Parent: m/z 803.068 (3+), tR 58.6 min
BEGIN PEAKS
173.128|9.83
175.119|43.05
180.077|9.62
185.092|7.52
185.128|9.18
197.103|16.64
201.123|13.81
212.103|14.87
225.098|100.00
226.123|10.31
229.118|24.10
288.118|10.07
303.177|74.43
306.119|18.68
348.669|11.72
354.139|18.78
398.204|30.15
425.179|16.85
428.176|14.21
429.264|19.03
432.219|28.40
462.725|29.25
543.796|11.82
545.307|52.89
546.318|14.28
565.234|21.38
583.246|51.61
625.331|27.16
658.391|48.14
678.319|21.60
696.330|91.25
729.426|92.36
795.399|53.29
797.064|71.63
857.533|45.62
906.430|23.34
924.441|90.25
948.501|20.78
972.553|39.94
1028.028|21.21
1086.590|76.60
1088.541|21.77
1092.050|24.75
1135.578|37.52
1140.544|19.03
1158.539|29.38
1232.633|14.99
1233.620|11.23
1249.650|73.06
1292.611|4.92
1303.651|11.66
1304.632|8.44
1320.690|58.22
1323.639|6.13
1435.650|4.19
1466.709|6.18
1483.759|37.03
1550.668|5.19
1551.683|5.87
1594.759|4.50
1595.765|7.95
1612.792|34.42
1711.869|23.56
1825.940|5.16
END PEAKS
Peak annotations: {"175.12": "y1", "185.13": "int AI", "197.10": "a2", "201.12": "int VE-CO", "225.10": "b2", "229.12": "int VE", "288.12": "int SEA", "303.18": "y2", "348.67": "b7++", "354.14": "b3", "398.20": "b8++", "425.18": "b4", "429.26": "y7++", "432.22": "y3", "462.73": "b9++", "543.80": "y9++", "545.31": "y4", "565.23": "b6-H2O", "583.25": "b6", "625.33": "y10++", "658.39": "y5", "678.32": "b7-H2O", "696.33": "b7", "729.43": "y6", "795.40": "b8", "797.06": "parent-H2O+++", "857.53": "y7", "906.43": "b9-H2O", "924.44": "b9", "948.50": "y16++", "972.55": "y8", "1086.59": "y9", "1092.05": "y19++", "1135.58": "y20++", "1140.54": "b11-H2O", "1158.54": "b11", "1232.63": "y10-NH3", "1249.65": "y10", "1303.65": "y11-NH3", "1320.69": "y11", "1435.65": "b13", "1466.71": "y12-NH3", "1483.76": "y12", "1550.67": "b14", "1551.68": "b14 iso1", "1595.77": "y13-NH3", "1612.79": "y13", "1711.87": "y14"}
Leading candidate: HSEASAIVEYAYNDKAILEQR - very strong, 99%
Calculated mass: 2406.1816 Da; Intensity explained: 90%; Neutral mass: 2406.182 Da

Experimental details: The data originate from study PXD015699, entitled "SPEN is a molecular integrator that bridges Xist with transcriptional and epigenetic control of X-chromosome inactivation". This one is from Mus musculus. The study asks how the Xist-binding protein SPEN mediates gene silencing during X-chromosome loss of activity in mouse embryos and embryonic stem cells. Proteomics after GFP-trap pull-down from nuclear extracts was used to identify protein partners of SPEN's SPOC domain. The sample: material: nuclear extract; extract: GFP-trap immunoprecipitate. The protein sample was treated with trypsin for digestion. Instrument = Q Exactive HF-X; fragmentation = HCD.